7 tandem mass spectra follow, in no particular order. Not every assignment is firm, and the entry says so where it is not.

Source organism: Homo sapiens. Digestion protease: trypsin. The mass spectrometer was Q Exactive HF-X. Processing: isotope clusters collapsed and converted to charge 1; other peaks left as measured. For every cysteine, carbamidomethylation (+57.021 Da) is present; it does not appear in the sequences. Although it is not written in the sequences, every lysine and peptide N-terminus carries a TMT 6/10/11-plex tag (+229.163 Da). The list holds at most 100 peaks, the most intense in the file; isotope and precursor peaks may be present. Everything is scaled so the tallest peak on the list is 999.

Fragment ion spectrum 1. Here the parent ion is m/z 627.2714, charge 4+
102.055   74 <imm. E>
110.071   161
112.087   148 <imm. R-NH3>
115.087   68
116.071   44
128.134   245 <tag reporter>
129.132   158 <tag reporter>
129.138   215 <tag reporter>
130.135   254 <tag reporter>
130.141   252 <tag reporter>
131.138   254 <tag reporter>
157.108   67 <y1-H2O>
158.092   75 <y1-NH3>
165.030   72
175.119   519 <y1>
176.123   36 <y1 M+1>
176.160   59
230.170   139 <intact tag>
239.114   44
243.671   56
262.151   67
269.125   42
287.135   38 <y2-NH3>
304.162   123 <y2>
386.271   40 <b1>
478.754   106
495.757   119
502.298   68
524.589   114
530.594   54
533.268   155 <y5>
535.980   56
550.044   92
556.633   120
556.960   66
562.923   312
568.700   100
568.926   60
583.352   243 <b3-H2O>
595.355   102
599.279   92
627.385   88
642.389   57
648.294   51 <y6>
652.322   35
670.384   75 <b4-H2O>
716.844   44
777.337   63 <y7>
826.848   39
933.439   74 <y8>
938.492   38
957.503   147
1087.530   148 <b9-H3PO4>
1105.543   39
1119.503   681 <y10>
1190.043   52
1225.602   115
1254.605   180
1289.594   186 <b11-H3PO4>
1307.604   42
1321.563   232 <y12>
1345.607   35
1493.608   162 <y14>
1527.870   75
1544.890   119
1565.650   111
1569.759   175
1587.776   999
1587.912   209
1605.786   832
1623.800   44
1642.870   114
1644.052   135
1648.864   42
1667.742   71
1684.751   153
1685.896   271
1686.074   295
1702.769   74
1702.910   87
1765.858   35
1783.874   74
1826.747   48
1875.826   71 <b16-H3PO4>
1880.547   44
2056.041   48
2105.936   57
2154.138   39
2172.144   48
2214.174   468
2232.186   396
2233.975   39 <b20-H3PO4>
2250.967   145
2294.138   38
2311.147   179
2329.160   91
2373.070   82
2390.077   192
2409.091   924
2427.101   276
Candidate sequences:
1. RQSSSS(ph)AGDSDGEREDSAAER: very low, 25%
2. RQSSS(ph)SAGDSDGEREDSAAER: very low, 25%
3. RQS(ph)SSSAGDSDGEREDSAAER: very low, 20%
4. RQSS(ph)SSAGDSDGEREDSAAER: very low, 20%

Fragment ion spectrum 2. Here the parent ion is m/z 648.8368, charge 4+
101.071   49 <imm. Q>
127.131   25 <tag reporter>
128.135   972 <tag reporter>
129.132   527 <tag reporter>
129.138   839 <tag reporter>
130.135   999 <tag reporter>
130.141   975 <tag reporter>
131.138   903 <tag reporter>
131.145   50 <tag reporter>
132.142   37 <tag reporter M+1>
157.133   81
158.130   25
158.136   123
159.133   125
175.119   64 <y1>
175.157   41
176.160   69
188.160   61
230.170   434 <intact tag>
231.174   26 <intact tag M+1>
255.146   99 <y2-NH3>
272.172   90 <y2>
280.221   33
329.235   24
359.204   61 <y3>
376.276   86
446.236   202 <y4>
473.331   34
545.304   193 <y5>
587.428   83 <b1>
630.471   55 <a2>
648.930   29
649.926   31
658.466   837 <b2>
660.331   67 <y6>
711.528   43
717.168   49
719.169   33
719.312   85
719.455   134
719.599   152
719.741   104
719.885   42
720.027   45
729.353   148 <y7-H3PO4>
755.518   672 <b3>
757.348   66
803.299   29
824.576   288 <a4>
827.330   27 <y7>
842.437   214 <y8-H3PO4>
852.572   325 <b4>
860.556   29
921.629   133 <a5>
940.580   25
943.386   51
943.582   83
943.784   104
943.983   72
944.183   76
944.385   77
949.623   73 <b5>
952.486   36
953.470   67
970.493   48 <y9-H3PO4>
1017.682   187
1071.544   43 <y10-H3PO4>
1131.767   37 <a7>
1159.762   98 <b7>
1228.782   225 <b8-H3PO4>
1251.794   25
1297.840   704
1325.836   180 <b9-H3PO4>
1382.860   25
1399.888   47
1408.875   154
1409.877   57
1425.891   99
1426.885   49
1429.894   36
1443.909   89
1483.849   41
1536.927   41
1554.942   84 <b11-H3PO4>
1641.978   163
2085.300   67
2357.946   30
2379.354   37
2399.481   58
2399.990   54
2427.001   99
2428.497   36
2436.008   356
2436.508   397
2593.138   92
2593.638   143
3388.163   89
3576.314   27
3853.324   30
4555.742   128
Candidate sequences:
1. KAPPPPIS(ph)PTQLS(ph)DVSSPR: very high, 99%
PTMs: phosphorylation on S8 and phosphorylation on S13
Chemical formula: C103[13C]8H186N26[15N]2O38P2
Error: +0.5 ppm
Backbone bonds with an ion: 13 of 18
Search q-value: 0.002

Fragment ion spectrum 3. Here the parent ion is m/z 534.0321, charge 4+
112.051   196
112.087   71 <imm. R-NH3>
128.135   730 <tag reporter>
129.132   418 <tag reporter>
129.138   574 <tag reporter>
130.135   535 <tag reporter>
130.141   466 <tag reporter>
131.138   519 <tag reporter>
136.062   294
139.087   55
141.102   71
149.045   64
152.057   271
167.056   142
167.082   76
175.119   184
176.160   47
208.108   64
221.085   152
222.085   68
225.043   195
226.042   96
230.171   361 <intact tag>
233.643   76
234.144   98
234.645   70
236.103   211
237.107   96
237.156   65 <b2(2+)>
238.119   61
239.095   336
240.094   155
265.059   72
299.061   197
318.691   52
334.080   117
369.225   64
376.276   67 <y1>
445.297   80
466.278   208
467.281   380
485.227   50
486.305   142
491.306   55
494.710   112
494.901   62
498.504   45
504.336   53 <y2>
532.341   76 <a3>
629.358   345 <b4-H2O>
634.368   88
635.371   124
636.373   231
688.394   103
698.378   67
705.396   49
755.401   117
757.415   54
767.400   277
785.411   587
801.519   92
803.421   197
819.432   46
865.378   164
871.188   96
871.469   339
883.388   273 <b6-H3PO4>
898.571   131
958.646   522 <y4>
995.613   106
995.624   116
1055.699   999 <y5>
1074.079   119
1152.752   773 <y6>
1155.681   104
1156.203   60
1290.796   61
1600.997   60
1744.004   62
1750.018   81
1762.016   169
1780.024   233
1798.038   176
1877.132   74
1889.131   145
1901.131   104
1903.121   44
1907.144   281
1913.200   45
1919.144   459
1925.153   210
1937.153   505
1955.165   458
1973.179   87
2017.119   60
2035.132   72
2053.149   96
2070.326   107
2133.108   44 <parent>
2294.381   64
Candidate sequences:
1. SRSSS(ph)S(ph)PPPKQK: low, 50%
2. SRSS(ph)SS(ph)PPPKQK: low, 40%

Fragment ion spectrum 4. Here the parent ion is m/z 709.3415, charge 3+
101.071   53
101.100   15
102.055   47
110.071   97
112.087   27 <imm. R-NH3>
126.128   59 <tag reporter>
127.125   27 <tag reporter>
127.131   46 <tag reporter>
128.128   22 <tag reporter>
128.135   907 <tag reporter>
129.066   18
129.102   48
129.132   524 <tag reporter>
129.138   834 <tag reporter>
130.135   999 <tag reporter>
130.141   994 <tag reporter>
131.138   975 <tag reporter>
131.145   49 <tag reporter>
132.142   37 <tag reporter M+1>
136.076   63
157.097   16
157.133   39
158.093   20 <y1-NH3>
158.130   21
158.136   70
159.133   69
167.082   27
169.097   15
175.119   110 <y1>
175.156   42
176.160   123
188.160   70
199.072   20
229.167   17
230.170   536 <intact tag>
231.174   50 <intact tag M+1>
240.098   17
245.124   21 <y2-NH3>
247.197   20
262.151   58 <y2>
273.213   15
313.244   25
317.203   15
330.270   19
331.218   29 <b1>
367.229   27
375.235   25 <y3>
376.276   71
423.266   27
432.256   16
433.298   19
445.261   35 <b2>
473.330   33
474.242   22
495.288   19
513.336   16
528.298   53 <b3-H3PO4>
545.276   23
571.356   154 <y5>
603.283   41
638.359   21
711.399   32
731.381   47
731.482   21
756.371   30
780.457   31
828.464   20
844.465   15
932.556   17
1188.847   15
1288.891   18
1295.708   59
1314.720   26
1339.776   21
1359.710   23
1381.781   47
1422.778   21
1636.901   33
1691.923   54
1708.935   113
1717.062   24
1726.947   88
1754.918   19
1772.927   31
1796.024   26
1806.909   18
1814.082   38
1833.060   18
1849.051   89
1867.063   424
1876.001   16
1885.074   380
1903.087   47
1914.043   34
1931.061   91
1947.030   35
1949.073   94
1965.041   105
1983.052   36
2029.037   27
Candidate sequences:
1. TNT(ph)M(ox)NGSKS(ph)PVISR: low, 55%
2. TNTM(ox)NGS(ph)KS(ph)PVISR: very low, 20%
3. TNT(ph)M(ox)NGS(ph)KSPVISR: very low, 15%

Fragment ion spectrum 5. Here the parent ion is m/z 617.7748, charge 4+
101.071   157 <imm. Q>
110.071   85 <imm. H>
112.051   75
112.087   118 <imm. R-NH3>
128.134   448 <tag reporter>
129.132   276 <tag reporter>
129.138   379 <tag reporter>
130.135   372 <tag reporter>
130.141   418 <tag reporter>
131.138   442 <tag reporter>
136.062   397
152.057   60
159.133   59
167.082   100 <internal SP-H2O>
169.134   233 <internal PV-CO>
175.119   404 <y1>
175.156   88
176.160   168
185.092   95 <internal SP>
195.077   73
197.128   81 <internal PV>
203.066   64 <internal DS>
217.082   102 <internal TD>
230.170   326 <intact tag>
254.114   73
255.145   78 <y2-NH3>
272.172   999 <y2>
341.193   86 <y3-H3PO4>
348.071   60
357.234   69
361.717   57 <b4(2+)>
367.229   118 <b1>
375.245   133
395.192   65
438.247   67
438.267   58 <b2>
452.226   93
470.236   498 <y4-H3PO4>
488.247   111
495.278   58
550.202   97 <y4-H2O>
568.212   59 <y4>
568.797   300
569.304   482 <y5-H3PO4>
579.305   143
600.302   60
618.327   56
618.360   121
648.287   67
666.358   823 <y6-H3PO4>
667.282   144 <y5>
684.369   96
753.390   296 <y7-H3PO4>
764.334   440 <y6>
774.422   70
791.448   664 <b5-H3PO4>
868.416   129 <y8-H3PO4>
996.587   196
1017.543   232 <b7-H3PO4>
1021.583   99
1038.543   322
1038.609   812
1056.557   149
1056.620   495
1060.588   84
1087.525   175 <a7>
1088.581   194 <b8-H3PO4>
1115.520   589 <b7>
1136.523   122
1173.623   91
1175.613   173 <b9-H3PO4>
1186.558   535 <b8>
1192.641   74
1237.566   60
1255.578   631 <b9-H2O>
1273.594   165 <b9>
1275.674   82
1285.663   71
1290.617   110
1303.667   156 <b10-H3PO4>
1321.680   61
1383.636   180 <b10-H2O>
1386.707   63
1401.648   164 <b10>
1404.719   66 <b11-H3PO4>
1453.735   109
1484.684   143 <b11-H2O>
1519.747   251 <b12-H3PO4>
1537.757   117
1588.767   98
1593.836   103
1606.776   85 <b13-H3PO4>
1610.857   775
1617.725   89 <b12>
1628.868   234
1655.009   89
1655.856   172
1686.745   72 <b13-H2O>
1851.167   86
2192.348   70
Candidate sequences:
1. HAQRS(ph)PEASQTDSPVES(ph)PR: high, 90%
2. HAQRSPEASQT(ph)DSPVES(ph)PR: very low, 5%
PTMs: phosphorylation on S5 and phosphorylation on S17
Chemical formula: C92[13C]4H157N30[15N]O41P2
Error: -1.3 ppm
Backbone bonds with an ion: 13 of 18
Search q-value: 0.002

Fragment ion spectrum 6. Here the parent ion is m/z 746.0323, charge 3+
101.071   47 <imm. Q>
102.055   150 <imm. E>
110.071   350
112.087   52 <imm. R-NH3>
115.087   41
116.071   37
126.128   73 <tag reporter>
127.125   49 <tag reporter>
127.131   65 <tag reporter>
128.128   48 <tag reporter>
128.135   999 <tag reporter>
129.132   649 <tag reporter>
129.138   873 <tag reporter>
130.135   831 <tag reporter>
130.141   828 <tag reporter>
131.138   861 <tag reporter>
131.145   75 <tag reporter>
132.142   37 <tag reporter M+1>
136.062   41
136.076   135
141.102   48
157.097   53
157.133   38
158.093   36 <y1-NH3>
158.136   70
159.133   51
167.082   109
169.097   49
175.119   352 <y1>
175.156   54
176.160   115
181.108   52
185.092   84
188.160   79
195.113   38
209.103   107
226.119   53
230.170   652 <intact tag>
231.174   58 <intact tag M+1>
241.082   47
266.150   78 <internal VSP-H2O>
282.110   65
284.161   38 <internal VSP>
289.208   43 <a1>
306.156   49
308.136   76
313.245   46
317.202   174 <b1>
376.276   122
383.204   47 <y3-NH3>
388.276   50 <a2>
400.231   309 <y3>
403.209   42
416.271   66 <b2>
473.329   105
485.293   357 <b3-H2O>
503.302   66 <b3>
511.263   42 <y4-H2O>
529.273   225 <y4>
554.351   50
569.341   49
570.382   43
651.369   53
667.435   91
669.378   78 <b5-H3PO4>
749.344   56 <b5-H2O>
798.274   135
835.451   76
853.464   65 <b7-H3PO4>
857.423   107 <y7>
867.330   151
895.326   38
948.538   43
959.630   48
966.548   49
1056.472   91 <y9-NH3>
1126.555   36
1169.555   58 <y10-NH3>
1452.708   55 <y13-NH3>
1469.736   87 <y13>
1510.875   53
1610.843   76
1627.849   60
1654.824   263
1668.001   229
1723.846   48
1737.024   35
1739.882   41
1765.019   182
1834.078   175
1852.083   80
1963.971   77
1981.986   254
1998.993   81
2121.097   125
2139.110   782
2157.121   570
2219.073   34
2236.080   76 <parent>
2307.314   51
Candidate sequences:
1. SVSPS(ph)PSVLSEGRDEPQR: low, 55%
2. SVS(ph)PSPSVLSEGRDEPQR: low, 40%

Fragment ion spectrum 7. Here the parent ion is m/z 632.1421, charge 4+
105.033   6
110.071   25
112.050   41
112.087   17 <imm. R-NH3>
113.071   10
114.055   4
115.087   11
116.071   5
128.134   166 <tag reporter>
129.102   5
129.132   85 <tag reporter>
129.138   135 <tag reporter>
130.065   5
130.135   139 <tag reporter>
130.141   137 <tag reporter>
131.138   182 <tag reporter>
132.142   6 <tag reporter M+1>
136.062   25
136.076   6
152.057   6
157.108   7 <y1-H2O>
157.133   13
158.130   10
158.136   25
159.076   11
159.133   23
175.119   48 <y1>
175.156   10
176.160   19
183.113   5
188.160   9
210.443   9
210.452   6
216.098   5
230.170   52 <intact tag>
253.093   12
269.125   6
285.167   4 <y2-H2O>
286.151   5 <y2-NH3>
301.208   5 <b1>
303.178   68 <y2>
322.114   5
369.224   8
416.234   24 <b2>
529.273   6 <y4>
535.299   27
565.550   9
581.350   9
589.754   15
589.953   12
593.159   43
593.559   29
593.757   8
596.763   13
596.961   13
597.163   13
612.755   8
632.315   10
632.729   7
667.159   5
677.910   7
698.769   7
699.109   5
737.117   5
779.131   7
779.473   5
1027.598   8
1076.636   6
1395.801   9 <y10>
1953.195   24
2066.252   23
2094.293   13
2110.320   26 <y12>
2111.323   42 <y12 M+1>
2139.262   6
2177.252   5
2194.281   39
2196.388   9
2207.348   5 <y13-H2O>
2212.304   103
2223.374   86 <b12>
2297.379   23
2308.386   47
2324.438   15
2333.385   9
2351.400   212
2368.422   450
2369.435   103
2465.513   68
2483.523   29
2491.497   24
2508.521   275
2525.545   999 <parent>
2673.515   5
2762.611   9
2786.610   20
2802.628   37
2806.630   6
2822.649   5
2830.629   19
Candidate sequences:
1. ADKKPARGQKPEQR: high, 90%
PTMs: only the fixed ones
Chemical formula: C99[13C]16H197N29[15N]4O29
Error: +0.8 ppm
Backbone bonds with an ion: 6 of 13
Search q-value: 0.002